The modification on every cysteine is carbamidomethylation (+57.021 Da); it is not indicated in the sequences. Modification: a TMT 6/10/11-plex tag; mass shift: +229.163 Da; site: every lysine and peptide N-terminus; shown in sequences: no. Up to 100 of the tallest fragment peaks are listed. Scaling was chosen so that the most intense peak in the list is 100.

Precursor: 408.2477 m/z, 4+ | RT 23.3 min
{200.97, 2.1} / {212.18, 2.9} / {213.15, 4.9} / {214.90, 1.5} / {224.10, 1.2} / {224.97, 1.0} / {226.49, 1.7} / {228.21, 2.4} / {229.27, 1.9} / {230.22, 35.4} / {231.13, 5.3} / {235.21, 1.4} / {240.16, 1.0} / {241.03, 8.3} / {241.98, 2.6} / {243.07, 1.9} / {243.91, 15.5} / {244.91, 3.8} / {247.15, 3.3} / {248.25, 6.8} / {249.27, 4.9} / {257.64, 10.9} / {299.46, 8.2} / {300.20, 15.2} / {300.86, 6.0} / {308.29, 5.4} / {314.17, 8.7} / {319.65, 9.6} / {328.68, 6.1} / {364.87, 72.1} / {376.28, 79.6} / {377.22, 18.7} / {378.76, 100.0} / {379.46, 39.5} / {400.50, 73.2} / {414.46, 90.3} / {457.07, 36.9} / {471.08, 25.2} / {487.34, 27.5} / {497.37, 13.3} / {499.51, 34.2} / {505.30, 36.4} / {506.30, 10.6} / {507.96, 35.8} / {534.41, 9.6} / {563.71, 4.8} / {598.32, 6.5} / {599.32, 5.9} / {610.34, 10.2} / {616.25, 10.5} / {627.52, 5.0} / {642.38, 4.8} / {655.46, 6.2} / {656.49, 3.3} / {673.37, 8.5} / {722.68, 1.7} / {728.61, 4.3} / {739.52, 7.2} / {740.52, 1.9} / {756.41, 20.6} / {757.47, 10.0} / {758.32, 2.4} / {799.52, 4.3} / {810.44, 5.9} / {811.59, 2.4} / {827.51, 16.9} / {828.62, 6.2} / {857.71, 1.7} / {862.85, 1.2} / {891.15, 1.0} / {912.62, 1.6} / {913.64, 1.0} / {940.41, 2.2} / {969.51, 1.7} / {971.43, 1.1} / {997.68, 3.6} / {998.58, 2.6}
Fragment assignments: 376.28 y1, 505.30 y2, 257.64 b2 2+, 627.52 b3, 314.17 b3 2+, 756.41 b4, 378.76 b4 2+, 827.51 b5, 414.46 b5 2+, 940.41 b6, 471.08 b6 2+, 997.68 b7, 499.51 b7 2+, 487.34 y2-H2O, 616.25 y3-NH3, 673.37 y4-NH3, 497.37 b2-NH3, 610.34 b3-NH3, 739.52 b4-NH3, 377.22 y1 isotope, 506.30 y2 isotope, 740.52 b4-NH3 isotope, 757.47 b4 isotope, 828.62 b5 isotope, 998.58 b7 isotope
Candidate: RQLEALGQEK
Assignment confidence: almost certain, 99%
Error: +0.1 ppm; Matched intensity: 53%; Backbone bonds with an ion: 8 of 9; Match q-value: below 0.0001; Source protein: Keratin, type II cytoskeletal 8 (Krt8, P11679); Protein positions: 155-164; Precursor neutral mass: 1628.962 Da

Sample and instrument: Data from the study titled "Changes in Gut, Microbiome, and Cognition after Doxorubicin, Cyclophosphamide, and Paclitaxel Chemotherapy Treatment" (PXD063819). The sample analysed here came from Mus musculus. The digestion used trypsin. Run on Orbitrap Eclipse. Fragment masses are of low resolution, good to about 0.5 m/z.